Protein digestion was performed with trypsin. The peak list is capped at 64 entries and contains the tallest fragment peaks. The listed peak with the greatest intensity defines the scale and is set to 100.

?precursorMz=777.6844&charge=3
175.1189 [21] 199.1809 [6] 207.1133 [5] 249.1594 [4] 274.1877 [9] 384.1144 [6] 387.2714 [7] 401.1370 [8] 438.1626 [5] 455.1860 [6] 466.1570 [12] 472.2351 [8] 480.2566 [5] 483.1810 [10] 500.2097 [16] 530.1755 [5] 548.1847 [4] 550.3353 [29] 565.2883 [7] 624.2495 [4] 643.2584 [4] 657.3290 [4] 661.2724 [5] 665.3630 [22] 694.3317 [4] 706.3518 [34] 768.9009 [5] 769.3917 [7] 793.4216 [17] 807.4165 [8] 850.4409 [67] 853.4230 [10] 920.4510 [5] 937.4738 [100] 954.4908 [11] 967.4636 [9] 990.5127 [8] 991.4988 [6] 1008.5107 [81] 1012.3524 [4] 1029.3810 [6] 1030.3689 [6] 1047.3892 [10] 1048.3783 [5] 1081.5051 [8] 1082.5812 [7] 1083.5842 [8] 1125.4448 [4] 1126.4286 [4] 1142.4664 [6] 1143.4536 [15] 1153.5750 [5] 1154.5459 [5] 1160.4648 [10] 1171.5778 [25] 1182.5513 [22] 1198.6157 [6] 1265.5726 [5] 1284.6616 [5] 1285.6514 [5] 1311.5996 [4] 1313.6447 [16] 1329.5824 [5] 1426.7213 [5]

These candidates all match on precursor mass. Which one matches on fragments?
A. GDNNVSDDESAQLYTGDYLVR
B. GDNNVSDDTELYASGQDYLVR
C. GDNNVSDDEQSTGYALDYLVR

GDNNVSDDTELYASGQDYLVR, labeled B.

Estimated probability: 99%
Assigned peaks: y8 (937.4738) | y9 (1008.5107) | y7 (850.4409) | y4 (550.3353) | y10 (1171.5778) | y5 (665.3630) | y1 (175.1189) | y6 (793.4216) | b5 (500.2097) | b11-NH3 (1143.4536) | b11 (1160.4648) | b5-NH3 (483.1810) | b10 (1047.3892) | y2 (274.1877) | b4 (401.1370) | y3 (387.2714) | b10-NH3 (1030.3689) | b11-H2O (1142.4664) | b4-NH3 (384.1144) | b10-H2O (1029.3810) | y8-NH3 (920.4510) | y11 (1284.6616) | y10-NH3 (1154.5459)
Likely also present: LLM[+15.9949]TNNFPEFTGR [z=2] - y4 (480.2566) | y6 (706.3518) | y7 (853.4230) | y8 (967.4636) | y9 (1081.5051) | y10 (1182.5513) | y11 (1329.5824)